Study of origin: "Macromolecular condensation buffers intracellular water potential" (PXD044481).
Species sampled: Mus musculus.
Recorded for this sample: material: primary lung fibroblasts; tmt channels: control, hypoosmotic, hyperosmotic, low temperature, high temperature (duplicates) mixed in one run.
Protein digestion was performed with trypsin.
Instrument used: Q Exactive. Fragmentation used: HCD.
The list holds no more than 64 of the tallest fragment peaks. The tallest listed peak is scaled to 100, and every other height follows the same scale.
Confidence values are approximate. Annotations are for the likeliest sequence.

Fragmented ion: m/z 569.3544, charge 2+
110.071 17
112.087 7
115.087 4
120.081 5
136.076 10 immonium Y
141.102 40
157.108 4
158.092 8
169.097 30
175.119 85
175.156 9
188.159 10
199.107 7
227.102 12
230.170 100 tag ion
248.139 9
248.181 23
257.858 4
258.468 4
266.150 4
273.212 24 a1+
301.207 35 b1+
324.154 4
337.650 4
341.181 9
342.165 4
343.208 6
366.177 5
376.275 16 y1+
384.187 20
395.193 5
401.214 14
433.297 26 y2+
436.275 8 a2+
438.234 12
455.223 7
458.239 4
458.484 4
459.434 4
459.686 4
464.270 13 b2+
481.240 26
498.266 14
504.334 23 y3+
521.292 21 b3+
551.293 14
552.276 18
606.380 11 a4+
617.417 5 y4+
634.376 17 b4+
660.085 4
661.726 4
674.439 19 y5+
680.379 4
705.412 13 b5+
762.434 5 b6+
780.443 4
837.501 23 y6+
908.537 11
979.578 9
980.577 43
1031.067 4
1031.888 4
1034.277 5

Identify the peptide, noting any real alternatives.
(+229.16)-AYGLAGK(+229.16)
Posterior probability: 99%

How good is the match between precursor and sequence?
A theoretical m/z of 569.3552 puts the error at -1.5 ppm.

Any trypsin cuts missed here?
The peptide contains none.